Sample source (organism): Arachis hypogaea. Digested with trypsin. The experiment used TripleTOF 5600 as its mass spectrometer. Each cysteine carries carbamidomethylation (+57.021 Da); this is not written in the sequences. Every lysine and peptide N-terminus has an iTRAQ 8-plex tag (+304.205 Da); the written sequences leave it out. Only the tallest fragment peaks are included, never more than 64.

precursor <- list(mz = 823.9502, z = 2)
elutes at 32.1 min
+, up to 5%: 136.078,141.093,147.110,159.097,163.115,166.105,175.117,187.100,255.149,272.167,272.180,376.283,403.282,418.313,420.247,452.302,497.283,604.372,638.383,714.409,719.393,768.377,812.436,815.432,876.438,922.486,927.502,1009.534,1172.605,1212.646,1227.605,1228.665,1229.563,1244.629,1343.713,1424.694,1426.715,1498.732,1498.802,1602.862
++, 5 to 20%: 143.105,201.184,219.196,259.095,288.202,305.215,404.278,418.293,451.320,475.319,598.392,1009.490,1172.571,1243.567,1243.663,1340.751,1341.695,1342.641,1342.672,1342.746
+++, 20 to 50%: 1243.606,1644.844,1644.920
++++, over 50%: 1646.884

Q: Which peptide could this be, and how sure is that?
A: VAYSSFLMATPR (high, 99%)

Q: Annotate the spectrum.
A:
- Y immonium, 136.078
- y1, 175.117
- y2-NH3, 255.149
- y2, 272.167
- a1, 376.283
- b1, 404.278
- b2, 475.319
- b3, 638.383
- b5, 812.436
- precursor-NH3++, 815.432
- y8, 922.486
- y9, 1009.490
- y10, 1172.571
- y11, 1243.606
- precursor, 1646.884